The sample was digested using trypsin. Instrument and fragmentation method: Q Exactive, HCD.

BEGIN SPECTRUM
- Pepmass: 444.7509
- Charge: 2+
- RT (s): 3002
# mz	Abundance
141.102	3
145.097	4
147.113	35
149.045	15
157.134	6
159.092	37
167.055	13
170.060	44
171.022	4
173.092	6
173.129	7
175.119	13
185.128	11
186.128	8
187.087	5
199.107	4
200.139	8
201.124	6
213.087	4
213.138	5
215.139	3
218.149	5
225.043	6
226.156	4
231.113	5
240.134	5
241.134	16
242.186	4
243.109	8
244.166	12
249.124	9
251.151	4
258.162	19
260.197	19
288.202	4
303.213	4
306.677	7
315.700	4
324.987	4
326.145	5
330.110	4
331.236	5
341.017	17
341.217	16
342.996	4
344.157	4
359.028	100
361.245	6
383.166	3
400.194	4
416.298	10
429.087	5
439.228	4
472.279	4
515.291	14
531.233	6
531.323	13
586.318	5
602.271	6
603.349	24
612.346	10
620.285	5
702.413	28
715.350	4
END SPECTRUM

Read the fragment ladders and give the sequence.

Precursor record: m/z 444.7509 | charge 2+ | neutral mass 887.487 Da.

y series (read from the C-terminus; start 19.018, water plus a proton):
y1 147.113: +128.095 = K
y2 260.197: +113.084 = L/I
y3 361.245: +101.048 = T
y5 603.349: +242.104 = possibly N + Q
y6 702.413: +99.064 = V
Spacing between the final y ion and MH+: 186.08 = W

From these steps alone: WV<gap 242.104>TLK. L is written for L/I.

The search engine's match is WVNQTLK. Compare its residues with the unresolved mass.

Gap 242.104 -> NQ (242.102)
Peptide mass: 887.487 Da (calculated).

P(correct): 0.99
Ions assigned: {"y(1)": 147.113, "W immonium": 159.092, "y(2)-H2O": 242.186, "a(2)": 258.162, "y(2)": 260.197, "NQT-H2O internal": 326.145, "NQT internal": 344.157, "y(3)": 361.245, "b(3)": 400.194, "y(4)-NH3": 472.279, "y(5)-NH3": 586.318, "y(5)": 603.349, "y(6)": 702.413}